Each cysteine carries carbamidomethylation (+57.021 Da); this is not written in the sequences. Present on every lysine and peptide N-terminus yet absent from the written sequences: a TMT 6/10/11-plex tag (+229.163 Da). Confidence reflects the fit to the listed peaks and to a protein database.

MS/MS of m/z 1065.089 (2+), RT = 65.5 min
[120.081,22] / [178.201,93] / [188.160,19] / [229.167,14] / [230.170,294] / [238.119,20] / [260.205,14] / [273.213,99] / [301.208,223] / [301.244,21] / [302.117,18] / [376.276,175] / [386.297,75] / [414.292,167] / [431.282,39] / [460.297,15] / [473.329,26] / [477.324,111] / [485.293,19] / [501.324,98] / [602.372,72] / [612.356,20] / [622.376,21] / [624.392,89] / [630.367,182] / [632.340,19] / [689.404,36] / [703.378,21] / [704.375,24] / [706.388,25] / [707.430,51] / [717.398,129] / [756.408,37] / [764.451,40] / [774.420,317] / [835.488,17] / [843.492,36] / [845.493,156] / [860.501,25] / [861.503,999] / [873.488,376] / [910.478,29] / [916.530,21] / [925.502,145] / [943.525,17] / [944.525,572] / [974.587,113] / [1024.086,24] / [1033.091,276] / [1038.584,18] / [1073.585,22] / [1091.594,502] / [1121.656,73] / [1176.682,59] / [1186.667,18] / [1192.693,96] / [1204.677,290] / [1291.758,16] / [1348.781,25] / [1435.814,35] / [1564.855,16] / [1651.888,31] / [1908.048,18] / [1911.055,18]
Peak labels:
376.276 y1 +K
477.324 y2 +T
624.392 y3 +F
925.502 y6 +PGM(+15.99)
1038.584 y7 +I
301.208 b1 +A
414.292 b2 +I
501.324 b3 +S
630.367 b4 +E
717.398 b5 +S
774.420 b6 +G
873.488 b7 +V
944.525 b8 +A
1091.594 b9 +F
1204.677 b10 +I
460.297 y2-NH3
707.430 y4-CH4SO
764.451 y5-CH4SO
861.503 y6-CH4SO
974.587 y7-CH4SO
1121.656 y8-CH4SO
1192.693 y9-CH4SO
1291.758 y10-CH4SO
1348.781 y11-CH4SO
1435.814 y12-CH4SO
1564.855 y13-CH4SO
1651.888 y14-CH4SO
612.356 b4-H2O
756.408 b6-H2O
1073.585 b9-H2O
1186.667 b10-H2O
273.213 a1
386.297 a2
473.329 a3
602.372 a4
689.404 a5
845.493 a7
916.530 a8
1176.682 a10
1033.091 precursor-CH4SO++
302.117 internal PGM(+15.99)
120.081 immonium F
230.170 intact tag
Assignment: AISESGVAFIPGM(+15.99)FTK
Assignment confidence: almost certain
Mods: oxidation on M13
Explained intensity: 92%
Backbone bonds with an ion: 13 of 15
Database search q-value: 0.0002
Protein match: Carboxylesterase 1F (Ces1f, Q91WU0)
Residues: 243-258
Organism: Mus musculus
Measured neutral mass: 2128.163 Da

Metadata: Species of origin: Mus musculus. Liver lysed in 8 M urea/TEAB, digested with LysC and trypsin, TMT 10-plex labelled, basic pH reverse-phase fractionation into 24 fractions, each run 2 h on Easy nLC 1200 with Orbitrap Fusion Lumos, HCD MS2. Proteins were cut into peptides with trypsin. These are HCD spectra acquired on Orbitrap Fusion Lumos.